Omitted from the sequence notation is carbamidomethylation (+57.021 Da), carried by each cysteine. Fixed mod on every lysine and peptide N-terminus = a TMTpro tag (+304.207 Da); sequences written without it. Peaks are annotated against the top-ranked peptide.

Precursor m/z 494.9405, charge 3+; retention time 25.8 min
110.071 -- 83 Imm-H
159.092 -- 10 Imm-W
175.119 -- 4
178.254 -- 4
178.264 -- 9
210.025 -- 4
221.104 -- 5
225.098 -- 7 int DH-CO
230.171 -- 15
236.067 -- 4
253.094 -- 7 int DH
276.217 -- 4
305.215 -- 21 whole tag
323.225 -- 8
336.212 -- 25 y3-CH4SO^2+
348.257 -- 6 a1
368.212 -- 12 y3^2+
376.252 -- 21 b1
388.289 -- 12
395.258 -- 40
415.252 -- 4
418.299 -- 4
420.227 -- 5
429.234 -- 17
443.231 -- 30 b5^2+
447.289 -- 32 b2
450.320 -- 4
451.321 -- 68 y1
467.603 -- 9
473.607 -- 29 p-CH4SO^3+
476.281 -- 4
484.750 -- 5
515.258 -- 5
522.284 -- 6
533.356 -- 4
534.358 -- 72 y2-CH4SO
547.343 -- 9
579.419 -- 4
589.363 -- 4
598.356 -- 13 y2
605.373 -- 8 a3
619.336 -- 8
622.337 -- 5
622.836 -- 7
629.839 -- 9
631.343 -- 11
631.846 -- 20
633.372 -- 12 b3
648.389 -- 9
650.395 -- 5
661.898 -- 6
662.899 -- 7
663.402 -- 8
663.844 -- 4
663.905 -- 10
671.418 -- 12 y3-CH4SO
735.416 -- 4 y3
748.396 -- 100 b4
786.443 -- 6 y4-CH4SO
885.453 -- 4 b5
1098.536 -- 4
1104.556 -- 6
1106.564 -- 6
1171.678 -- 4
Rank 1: AAWDHM(ox)K
Posterior probability: 99%
Elemental formula: C54[13C]14H105N13[15N]4O17S | Theoretical neutral mass: 1481.7946 Da | Mass error: +3.4 ppm | Bonds covered: 6 of 6 | Organism: Mus musculus | Observed mass: 1481.800 Da | Order not fixed by the main ion series: none

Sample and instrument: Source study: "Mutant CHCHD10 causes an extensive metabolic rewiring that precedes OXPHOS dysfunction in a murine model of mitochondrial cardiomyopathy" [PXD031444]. This sample is of Mus musculus origin. Recorded for this sample: material: heart. Protease: trypsin. Setup: Orbitrap Fusion Lumos, HCD.